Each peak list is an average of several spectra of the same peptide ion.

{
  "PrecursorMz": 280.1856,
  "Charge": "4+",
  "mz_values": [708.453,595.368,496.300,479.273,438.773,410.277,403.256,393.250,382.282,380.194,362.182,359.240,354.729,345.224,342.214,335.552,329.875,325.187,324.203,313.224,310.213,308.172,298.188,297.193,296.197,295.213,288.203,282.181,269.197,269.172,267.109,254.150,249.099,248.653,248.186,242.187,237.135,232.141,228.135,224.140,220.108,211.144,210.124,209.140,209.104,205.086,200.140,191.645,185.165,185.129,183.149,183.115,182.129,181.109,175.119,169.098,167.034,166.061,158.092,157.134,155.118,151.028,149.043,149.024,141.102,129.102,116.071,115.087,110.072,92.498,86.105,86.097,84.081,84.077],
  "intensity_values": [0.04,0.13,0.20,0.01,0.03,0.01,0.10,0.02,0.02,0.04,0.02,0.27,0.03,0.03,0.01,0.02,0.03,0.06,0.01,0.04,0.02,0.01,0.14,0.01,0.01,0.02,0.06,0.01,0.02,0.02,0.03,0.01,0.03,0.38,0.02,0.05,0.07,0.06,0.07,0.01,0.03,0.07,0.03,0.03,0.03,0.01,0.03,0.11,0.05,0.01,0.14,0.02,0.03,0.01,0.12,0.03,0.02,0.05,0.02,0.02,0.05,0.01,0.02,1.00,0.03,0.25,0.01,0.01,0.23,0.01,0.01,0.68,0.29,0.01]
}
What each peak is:
175.12 → y1
288.20 → y2
359.24 → y3
496.30 → y4
248.65 → y4(2+)
595.37 → y5
298.19 → y5(2+)
708.45 → y6
354.73 → y6(2+)
403.26 → y7(2+)
269.17 → y7(3+)
438.77 → y8(2+)
335.55 → y9(3+)
242.19 → b2
313.22 → b3
410.28 → b4
158.09 → y1-NH3
342.21 → y3-NH3
479.27 → y4-NH3
295.21 → b3-H2O
296.20 → b3-NH3
393.25 → b4-NH3
382.28 → a4
141.10 → int AP-CO
157.13 → int AL-CO
169.10 → int AP
181.11 → int HA-CO
183.15 → int PI-CO
185.13 → int AL
200.14 → int KA
209.10 → int HA
209.14 → int VH-CO
211.14 → int PI
237.14 → int VH
282.18 → int API
297.19 → int KAP
308.17 → int VHA
310.21 → int PIV
84.08 → immonium K-NH3
86.10 → immonium L/I
110.07 → immonium H
Candidate: IKAPIVHALR
Confidence: 99%
Other candidates: none
Monoisotopic mass: 1116.7131 Da
Share of listed intensity explained: 62%
Cleavages seen: 9 of 9
Species: Escherichia coli

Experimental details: The origin of the sample is Escherichia coli. The technique used to fragment the peptides was HCD.